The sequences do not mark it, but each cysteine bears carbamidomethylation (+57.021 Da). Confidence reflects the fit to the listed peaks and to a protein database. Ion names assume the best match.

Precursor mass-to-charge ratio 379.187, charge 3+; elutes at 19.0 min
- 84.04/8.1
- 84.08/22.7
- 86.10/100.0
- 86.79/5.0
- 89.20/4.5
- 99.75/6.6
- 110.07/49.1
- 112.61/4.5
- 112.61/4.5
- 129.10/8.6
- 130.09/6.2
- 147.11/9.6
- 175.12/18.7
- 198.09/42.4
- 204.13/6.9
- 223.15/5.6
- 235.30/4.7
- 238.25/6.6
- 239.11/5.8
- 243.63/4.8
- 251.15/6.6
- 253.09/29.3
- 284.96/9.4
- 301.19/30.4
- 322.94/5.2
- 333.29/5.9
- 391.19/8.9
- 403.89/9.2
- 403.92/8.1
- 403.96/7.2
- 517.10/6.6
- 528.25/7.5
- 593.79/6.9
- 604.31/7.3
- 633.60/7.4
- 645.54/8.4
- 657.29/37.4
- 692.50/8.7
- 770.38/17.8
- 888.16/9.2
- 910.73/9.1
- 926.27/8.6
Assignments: {"175.12": "y1 +R", "391.19": "y3 +SE", "528.25": "y4 +H", "657.29": "y5 +E", "770.38": "y6 +L", "223.15": "internal HL-CO", "251.15": "internal HL", "253.09": "internal DH", "84.04": "immonium E-H2O", "86.10": "immonium L/I", "110.07": "immonium H"}
Shortlist:
1. LDHLEHSER	0.99
Modified residues: none; Formula: C47H74N16O17; Matched intensity: 50%; Backbone bonds with an ion: 5 of 8; Species: Schistosoma mansoni

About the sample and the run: The sample was prepared from Schistosoma mansoni. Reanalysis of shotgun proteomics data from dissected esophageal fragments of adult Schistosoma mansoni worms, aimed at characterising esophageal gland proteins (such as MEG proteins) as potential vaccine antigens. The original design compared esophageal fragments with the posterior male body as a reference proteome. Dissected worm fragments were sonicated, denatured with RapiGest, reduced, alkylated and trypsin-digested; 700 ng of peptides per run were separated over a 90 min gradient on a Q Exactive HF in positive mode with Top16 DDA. Protease used: trypsin. Note that the instrument was Q Exactive HF.